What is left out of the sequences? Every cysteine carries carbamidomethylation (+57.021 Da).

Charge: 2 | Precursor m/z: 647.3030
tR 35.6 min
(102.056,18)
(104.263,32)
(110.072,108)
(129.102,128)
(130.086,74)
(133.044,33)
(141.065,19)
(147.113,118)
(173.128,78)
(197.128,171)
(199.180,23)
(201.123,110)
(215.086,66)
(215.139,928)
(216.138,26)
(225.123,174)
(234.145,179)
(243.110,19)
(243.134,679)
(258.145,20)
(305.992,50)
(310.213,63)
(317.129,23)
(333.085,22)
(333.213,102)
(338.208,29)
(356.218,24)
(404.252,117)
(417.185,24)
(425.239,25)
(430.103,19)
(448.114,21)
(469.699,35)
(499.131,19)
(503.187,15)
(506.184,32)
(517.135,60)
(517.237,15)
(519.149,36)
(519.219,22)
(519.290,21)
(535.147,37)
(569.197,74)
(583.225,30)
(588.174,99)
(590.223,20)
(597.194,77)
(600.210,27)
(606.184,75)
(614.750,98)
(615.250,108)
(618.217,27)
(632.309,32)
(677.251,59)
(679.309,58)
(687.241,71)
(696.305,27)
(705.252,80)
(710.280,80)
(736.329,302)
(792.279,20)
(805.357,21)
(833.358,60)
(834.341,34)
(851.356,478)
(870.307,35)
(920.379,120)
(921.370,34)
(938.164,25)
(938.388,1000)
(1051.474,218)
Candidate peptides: {"ELISN(deam)GCDAVSK": 0.99}
Precursor mass error: -0.3 ppm; Backbone bonds with an ion: 9 of 11; Protein: Heat shock protein 90 (Heat shock protein HtpG)(High temperature protein G) (htpG, Q18D10); Location: 33-44; Neutral mass: 1292.591 Da
What each peak is:
| m/z | ion |
|---|---|
| 938.388 | y9 |
| 215.139 | a2 |
| 243.134 | b2 |
| 851.356 | y8 |
| 736.329 | y7 |
| 1051.474 | y10 |
| 234.145 | y2 |
| 225.123 | b2-18 |
| 129.102 | y1-18 |
| 920.379 | y9-18 |
| 147.113 | y1 |
| 404.252 | y4 |
| 201.123 | internal-IS |
| 333.213 | y3 |
| 173.128 | internal-IS-28 |
| 130.086 | y1-17 |
| 679.309 | y6 |
| 469.699 | y9^2+ |
| 921.370 | y9-17 |
| 133.044 | imm C(cam) |
| 338.208 | b3-18 |
| 425.239 | b4-18 |
| 356.218 | b3 |
| 333.085 | internal-N(deam)GC |
| 448.114 | internal-N(deam)GCD |
| 258.145 | internal-AVS |
| 102.056 | a1 |
| 517.237 | y10-18^2+ |

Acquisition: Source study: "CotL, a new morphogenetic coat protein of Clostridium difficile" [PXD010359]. Material from Clostridioides difficile 630 was analysed. Sample details: strain: 630; material: spores; extract: total spore proteins, urea 8 M. Cleavage enzyme: trypsin. Spectra from Q Exactive HF, fragmentation method HCD.